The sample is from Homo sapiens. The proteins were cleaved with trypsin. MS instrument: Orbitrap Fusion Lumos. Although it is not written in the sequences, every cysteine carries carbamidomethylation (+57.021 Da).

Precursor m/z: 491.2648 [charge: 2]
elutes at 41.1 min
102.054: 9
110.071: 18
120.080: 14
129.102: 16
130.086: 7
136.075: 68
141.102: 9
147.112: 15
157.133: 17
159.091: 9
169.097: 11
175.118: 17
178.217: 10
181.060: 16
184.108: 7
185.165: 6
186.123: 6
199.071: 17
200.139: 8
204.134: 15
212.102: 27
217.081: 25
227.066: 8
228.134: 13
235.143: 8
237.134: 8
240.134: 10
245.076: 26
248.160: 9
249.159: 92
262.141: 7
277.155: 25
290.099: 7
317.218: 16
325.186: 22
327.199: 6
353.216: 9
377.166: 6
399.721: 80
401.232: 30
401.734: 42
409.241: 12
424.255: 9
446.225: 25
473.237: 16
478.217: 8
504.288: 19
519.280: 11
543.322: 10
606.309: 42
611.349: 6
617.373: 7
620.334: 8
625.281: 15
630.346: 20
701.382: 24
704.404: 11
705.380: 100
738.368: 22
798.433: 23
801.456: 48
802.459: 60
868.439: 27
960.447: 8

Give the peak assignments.
y1 +K (147.112) | y2 +G (204.134) | y3 +L (317.218) | y5 +SD (519.280) | y6 +S (606.309) | y7 +V (705.380) | y8 +Y (868.439) | b2 +LY (277.155) | y1-H2O (129.102) | y1-NH3 (130.086) | y2-H2O (186.123) | a2 (249.159) | internal SSD (290.099) | immonium Y (136.075)

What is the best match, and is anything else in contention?
LYVSSDLGK
Estimated confidence: confident, 99%
Apparently also in the isolation window: EDPNLVPSISNKR, 3+, precursor 490.26. Ions: y1 (175.118) | b2 (245.076) | y4 (504.288) | y5 (617.373) | y6 (704.404) | y7 (801.456)